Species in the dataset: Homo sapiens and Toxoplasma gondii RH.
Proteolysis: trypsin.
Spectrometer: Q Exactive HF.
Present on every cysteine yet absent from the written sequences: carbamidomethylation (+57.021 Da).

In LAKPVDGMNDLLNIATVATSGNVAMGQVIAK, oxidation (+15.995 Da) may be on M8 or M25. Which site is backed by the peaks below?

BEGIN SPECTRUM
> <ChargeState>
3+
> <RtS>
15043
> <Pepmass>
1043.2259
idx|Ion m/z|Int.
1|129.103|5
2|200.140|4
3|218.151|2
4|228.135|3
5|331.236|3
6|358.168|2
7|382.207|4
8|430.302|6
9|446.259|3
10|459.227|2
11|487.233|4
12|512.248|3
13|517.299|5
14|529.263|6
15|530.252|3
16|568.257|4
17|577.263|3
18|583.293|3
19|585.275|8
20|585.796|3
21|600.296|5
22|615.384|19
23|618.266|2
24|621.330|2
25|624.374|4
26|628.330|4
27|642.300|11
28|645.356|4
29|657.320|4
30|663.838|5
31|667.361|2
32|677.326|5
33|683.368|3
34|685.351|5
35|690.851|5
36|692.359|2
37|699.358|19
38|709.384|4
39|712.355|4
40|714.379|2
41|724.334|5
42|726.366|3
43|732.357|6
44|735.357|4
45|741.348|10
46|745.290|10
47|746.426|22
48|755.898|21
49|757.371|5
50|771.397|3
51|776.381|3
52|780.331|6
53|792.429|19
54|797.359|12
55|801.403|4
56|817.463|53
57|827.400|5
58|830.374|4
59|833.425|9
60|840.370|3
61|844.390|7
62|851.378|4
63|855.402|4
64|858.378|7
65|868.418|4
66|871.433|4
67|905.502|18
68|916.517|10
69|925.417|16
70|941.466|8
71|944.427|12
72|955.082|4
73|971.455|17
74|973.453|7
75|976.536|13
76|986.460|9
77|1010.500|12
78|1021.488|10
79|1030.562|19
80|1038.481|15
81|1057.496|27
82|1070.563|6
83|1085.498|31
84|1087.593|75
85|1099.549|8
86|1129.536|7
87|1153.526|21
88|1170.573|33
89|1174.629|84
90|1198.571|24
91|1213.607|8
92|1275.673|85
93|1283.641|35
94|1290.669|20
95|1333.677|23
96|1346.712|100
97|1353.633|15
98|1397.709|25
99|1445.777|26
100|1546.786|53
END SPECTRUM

The modification is placed on M8, which gives LAKPVDGM[Oxidation]NDLLNIATVATSGNVAMGQVIAK. M8, not M25, is consistent with y11 at 1087.593, y13 at 1275.673 and y14 at 1346.712.

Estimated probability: 99%
Ion assignments: 1346.712 y14, 1275.673 y13, 1174.629 y12, 1087.593 y11, 817.463 y8, 1170.573 b11, 1057.496 b10, 1445.777 y15, 1397.709 b13, 746.426 y7, 755.898 b14^2, 699.358 b13^2, 615.384 y6, 1030.562 y10, 916.517 y9, 833.425 b16-17^2, 529.263 b10^2, 430.302 y4, 1070.563 y11-17, 690.851 b13-17^2, 129.103 y1-18, 624.374 b6, 200.140 y2-18, 331.236 y3, 228.135 internal-LN, 585.796 b11^2, 218.151 y2, 714.379 y15-18^2